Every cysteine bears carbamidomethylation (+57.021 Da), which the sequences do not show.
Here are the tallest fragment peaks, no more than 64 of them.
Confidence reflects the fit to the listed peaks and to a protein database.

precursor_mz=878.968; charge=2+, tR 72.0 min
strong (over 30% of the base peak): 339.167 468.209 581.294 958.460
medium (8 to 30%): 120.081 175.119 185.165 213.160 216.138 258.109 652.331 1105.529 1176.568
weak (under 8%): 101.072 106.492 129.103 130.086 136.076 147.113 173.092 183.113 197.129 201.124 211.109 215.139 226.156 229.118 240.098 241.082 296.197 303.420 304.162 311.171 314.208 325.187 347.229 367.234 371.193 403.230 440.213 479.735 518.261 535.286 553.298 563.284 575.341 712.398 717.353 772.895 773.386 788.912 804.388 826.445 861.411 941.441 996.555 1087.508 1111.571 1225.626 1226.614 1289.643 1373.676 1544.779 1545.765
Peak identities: 147.113 -> y1+, 347.229 -> y3+, 575.341 -> y5+, 712.398 -> y6+, 826.445 -> y7+, 996.555 -> y9+, 1111.571 -> y10+, 1225.626 -> y11+, 1544.779 -> y14+, 772.895 -> y14++, 213.160 -> b2+, 314.208 -> b3+, 129.103 -> y1-H2O+, 130.086 -> y1-NH3+, 296.197 -> b3-H2O+, 367.234 -> b4-H2O+, 185.165 -> a2+, 120.081 -> imm. F
Putative peptide: VITAFNDGLNHLDSLK (90%)
Modifications: none
Formula: C78H125N21O25
Calculated monoisotopic mass: 1755.9155 Da
Bond coverage: 10 of 15
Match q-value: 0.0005

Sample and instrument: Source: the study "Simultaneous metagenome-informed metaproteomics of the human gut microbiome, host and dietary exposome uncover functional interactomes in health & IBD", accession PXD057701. The study's record names Homo sapiens and Mus musculus. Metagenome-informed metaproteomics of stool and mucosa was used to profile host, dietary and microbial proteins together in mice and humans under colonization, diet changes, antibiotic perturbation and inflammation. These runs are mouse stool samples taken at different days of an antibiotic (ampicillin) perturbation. The protein sample was treated with trypsin for digestion. Fragmentation | HCD.